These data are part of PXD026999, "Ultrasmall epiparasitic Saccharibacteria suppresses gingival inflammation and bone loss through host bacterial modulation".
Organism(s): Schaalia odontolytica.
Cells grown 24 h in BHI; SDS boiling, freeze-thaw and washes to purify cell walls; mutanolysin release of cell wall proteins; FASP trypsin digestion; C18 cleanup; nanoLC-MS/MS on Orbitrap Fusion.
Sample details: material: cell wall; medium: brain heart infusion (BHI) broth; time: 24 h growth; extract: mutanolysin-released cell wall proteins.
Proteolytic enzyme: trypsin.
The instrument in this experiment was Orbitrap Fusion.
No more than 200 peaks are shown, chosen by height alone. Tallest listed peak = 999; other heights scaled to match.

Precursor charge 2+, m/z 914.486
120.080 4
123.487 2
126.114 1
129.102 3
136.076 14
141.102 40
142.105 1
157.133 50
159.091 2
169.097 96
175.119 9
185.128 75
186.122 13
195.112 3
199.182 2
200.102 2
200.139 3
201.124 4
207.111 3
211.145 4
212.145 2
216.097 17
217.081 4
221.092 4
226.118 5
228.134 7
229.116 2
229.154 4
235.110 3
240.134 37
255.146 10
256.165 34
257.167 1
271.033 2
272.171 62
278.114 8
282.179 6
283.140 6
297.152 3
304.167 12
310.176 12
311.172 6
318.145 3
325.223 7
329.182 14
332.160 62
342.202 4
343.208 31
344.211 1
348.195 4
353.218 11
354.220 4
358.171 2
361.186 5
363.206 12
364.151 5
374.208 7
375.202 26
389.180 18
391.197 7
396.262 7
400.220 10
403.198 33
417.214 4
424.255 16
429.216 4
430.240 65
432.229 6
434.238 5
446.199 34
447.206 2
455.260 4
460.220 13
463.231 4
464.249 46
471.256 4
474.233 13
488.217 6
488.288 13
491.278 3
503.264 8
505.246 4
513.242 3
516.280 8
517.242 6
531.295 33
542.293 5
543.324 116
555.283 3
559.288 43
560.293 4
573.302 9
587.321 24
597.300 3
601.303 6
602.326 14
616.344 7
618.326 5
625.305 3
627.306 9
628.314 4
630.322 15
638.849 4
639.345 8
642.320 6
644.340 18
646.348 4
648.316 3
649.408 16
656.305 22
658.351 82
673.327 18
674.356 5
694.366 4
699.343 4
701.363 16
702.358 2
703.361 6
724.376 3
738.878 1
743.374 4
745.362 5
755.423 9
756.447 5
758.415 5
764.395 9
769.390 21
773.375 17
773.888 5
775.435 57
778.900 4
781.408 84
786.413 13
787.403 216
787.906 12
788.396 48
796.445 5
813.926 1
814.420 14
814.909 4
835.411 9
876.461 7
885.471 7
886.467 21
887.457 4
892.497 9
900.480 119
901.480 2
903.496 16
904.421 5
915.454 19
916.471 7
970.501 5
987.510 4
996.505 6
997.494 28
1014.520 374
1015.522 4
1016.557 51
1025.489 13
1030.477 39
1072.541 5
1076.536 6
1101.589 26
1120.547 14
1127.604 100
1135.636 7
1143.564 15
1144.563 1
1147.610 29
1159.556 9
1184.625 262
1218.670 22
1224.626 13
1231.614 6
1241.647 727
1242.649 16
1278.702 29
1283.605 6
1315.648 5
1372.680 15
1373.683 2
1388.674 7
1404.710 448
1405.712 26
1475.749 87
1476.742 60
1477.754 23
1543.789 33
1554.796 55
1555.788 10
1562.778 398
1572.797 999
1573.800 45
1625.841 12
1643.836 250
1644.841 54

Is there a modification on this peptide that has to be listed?
No, nothing to report.

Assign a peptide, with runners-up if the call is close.
AIAPAYGGINLEDISAPR - firm

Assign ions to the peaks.
136.076 -> imm Y, 141.102 -> int AP-CO, 142.105 -> int AP-CO iso1, 157.133 -> a2, 169.097 -> int AP, 175.119 -> y1, 185.128 -> b2, 200.139 -> int IN-CO, 201.124 -> int IS, 221.092 -> int YG, 228.134 -> int IN, 229.116 -> int DI, 240.134 -> int APA, 255.146 -> y2-NH3, 256.165 -> b3, 257.167 -> b3 iso1, 272.171 -> y2, 278.114 -> int YGG, 282.179 -> int IAP, 325.223 -> a4, 332.160 -> int PAY, 343.208 -> y3, 344.211 -> y3 iso1, 353.218 -> b4, 354.220 -> b4 iso1, 389.180 -> int PAYG, 391.197 -> int YGGI, 396.262 -> a5, 403.198 -> int APAY, 424.255 -> b5, 430.240 -> y4, 446.199 -> int PAYGG, 447.206 -> int PAYGG iso1, 543.324 -> y5, 559.288 -> int PAYGGI, 560.293 -> int PAYGGI iso1, 587.321 -> b6, 616.344 -> a7, 644.340 -> b7, 658.351 -> y6, 701.363 -> b8, 769.390 -> y7-H2O, 900.480 -> y8, 901.480 -> y8 iso1, 996.505 -> y9-H2O, 997.494 -> y9-NH3, 1014.520 -> y9, 1015.522 -> y9 iso1, 1127.604 -> y10, 1184.625 -> y11, 1224.626 -> y12-NH3, 1241.647 -> y12, 1242.649 -> y12 iso1, 1404.710 -> y13, 1405.712 -> y13 iso1, 1475.749 -> y14, 1476.742 -> y14 iso1, 1477.754 -> y14 iso2, 1554.796 -> y15-H2O, 1555.788 -> y15-H2O iso1, 1572.797 -> y15, 1573.800 -> y15 iso1, 1643.836 -> y16, 1644.841 -> y16 iso1

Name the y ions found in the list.
y1, y2, y3, y4, y5, y6, y8, y9, y10, y11, y12, y13, y14, y15 and y16.

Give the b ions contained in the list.
b2, b3, b4, b5, b6, b7 and b8.